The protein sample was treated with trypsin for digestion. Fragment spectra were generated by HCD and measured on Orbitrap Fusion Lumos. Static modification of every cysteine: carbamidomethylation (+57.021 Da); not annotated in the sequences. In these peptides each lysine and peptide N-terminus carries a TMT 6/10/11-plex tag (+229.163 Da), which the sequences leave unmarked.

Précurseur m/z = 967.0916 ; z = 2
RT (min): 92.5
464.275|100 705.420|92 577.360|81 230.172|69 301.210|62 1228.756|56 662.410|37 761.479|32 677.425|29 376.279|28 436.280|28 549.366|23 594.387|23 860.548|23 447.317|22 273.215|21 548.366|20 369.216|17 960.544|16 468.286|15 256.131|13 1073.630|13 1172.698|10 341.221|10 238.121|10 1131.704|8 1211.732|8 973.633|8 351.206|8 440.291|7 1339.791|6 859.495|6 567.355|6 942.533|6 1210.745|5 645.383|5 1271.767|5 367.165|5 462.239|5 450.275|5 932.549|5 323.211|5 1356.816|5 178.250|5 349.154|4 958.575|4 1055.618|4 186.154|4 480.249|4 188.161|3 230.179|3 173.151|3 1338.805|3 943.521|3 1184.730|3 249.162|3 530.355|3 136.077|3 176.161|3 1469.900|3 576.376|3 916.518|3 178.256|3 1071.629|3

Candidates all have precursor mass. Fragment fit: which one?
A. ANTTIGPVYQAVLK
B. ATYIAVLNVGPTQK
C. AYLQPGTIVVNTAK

C

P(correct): 0.99
Matched peaks:
136.077 imm(Y)
230.172 cleaved tag
238.121 int(PGT-H2O)
256.131 int(PGT)
273.215 a1
301.210 b1
369.216 int(PGTI)
376.279 y1
436.280 a2
447.317 y2
464.275 b2
468.286 int(PGTIV)
530.355 y3-H2O
548.366 y3
549.366 a3
567.355 int(PGTIVV)
577.360 b3
645.383 y4-NH3
662.410 y4
677.425 a4
705.420 b4
761.479 y5
859.495 b6
860.548 y6
932.549 a7
942.533 b7-H2O
943.521 b7-NH3
958.575 parent-NH3^2
960.544 b7
973.633 y7
1055.618 b8-H2O
1073.630 b8
1131.704 y9
1172.698 b9
1210.745 y10-H2O
1211.732 y10-NH3
1228.756 y10
1271.767 b10
1338.805 y11-H2O
1339.791 y11-NH3
1356.816 y11
1469.900 y12